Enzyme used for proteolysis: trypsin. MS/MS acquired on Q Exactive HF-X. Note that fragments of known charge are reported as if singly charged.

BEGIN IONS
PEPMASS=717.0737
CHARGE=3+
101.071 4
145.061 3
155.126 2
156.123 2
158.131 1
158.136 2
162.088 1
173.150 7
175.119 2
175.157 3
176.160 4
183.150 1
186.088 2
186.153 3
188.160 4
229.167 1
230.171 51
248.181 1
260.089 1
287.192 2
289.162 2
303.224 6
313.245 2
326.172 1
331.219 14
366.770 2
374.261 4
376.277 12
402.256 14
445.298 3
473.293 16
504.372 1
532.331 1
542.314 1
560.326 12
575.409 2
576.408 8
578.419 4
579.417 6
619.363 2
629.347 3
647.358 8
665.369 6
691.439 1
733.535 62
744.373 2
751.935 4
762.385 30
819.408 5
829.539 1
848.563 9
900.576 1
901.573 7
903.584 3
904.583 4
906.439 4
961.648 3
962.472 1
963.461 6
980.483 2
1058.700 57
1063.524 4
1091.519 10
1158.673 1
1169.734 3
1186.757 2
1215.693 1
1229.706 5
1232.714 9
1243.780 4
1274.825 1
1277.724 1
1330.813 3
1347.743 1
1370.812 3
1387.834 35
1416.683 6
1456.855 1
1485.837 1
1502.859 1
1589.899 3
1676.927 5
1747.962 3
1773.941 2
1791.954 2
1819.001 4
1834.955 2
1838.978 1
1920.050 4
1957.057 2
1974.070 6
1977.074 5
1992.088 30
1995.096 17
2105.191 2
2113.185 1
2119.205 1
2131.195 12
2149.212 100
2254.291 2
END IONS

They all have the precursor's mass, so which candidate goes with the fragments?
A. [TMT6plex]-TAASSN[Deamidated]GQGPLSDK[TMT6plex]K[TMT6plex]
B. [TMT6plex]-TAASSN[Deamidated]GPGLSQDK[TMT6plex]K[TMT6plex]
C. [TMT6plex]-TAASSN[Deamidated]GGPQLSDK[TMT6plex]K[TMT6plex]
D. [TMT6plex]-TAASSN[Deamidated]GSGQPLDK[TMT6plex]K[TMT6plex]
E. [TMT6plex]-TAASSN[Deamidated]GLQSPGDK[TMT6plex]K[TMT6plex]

[TMT6plex]-TAASSN[Deamidated]GSGQPLDK[TMT6plex]K[TMT6plex], listed as D.

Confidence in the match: confident
Ion assignments: 2149.212 = precursor, 733.535 = y2, 1058.700 = y5, 230.171 = intact tag, 1387.834 = y9, 762.385 = b6, 473.293 = b3, 331.219 = b1, 402.256 = b2, 376.277 = y1, 560.326 = b4, 1091.519 = b10, 848.563 = y3, 647.358 = b5, 1416.683 = b13, 303.224 = a1, 963.461 = b9, 1676.927 = y12, 819.408 = b7, 101.071 = Q immonium, 1243.780 = y7, 1819.001 = y14, 906.439 = b8, 374.261 = a2, 1063.524 = a10, 751.935 = y10^2, 1747.962 = y13, 145.061 = int. GS, 1589.899 = y11, 1169.734 = y6-17, 961.648 = y4, 445.298 = a3, 629.347 = b5-18, 1370.812 = y9-17, 1330.813 = y8, 1773.941 = b14, 619.363 = a5, 186.088 = int. GQ, 744.373 = b6-18, 1186.757 = y6, 542.314 = b4-18, 260.089 = int. SN[Deamidated]G, 326.172 = int. PLD, 1485.837 = y10-17, 1502.859 = y10, 532.331 = a4